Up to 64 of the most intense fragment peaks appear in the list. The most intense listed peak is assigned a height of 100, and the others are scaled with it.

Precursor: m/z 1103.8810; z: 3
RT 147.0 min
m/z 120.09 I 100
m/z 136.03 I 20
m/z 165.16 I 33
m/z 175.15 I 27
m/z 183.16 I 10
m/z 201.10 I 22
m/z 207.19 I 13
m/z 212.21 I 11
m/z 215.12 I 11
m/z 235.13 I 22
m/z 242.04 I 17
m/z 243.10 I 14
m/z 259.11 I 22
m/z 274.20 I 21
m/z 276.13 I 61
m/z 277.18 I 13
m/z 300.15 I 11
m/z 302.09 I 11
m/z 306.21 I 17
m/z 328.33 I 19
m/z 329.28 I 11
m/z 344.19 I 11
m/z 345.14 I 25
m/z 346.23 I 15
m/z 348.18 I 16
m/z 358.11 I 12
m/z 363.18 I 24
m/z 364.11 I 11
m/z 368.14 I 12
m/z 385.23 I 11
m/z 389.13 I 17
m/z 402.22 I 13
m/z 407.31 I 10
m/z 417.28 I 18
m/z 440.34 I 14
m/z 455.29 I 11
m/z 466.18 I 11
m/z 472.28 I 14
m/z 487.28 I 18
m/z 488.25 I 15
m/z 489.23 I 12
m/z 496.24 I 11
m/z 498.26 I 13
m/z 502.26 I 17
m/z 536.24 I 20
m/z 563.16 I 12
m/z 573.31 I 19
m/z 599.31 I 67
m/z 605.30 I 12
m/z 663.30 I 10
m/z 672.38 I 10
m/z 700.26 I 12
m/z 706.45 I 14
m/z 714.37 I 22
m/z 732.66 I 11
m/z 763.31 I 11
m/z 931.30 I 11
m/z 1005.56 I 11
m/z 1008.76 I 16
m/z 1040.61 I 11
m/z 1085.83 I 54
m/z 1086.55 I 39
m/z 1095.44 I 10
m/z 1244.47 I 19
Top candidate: FQSFAEISTEPGPHFGLGLEAYATWTSPIR - fairly confident, 90%
Chemical formula: C154H221N37O45; Bond coverage: 8 of 29; Residues whose order the peaks leave open: F1-Q2, F4-I7, S8-E10, P11-W25, P28-I29
Peak identities: 120.09 immonium F, 136.03 immonium Y, 175.15 y1, 259.11 b2-NH3, 276.13 b2, 345.14 b3-H2O, 363.18 b3, 368.14 y3-NH3, 385.23 y3, 455.29 y4-NH3, 472.28 y4, 573.31 y5, 1008.76 y18²⁺ or b19²⁺, 1085.83 y20²⁺, 1244.47 y23²⁺

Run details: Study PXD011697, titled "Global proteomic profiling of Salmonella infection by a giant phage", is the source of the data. This one is from Salmonella phage SPN3US. The sample: material: cells; medium: M9CA medium with glucose. Peptides were generated by digestion with trypsin. MS used: Orbitrap Fusion Lumos. Fragment tolerance: 0.5 m/z.